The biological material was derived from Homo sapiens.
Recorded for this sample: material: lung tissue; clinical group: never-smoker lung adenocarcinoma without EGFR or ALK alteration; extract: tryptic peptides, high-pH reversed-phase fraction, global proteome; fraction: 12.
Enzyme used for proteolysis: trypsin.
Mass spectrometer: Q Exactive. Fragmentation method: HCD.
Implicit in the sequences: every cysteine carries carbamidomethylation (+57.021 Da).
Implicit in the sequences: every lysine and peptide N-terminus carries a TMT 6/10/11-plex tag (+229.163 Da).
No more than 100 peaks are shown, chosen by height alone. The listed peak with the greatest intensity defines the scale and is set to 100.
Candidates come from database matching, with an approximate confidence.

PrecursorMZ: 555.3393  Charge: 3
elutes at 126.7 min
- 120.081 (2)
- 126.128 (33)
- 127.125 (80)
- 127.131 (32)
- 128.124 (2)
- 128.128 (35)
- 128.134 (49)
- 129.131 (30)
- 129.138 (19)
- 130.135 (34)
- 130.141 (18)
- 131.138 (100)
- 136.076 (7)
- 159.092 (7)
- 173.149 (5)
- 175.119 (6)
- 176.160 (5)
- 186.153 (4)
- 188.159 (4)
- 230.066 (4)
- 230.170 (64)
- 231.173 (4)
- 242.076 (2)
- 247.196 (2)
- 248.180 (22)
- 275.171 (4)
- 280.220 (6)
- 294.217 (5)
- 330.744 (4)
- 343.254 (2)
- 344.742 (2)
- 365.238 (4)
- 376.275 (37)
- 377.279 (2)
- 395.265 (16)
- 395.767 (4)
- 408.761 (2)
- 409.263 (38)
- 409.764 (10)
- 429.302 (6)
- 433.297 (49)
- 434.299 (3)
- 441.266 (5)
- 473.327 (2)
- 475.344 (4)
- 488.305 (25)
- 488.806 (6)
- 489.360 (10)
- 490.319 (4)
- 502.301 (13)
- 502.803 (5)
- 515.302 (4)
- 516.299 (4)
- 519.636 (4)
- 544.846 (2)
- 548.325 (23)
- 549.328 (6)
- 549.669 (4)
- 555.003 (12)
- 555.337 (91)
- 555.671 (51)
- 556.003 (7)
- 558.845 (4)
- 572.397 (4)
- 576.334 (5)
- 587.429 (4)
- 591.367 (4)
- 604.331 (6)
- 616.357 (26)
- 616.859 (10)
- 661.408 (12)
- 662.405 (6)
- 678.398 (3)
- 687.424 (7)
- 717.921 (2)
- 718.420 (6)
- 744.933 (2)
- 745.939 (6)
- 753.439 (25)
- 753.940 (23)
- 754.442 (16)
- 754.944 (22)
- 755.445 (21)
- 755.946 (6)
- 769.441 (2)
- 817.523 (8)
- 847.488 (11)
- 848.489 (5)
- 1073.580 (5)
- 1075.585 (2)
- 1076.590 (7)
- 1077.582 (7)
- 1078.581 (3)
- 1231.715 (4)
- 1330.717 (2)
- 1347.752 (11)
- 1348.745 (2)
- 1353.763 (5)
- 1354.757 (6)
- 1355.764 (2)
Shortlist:
1) KTEWLDGK, probability 99%
Modifications: only the fixed ones | Calculated mass: 1662.9913 Da | Mass error: +2.8 ppm | Explained intensity: 69% | Bonds covered: 7 of 7 | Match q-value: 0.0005 | Termini: one end was not made by the enzyme | Order taken from the database: none
Explained peaks: tag reporter 126.128 | tag reporter 127.125 | tag reporter 127.131 | tag reporter 128.124 | tag reporter 128.128 | tag reporter 128.134 | tag reporter 129.131 | tag reporter 129.138 | tag reporter 130.135 | tag reporter 130.141 | tag reporter 131.138 | imm(W) 159.092 | intact tag 230.170 | intact tag+i 231.173 | b1(2+) 294.217 | b2(2+) 344.742 | y1 376.275 | y1+i 377.279 | b3(2+) 409.263 | b3(2+)+i 409.764 | y2 433.297 | y2+i 434.299 | b4(2+) 502.301 | b4(2+)+i 502.803 | y3 548.325 | y3+i 549.328 | precursor(3+) 555.337 | precursor(3+)+i 555.671 | precursor(3+)+2i 556.003 | b5(2+) 558.845 | b1 587.429 | b6(2+) 616.357 | b6(2+)+i 616.859 | y4 661.408 | b3 817.523 | y5 847.488 | y5+i 848.489 | b6 1231.715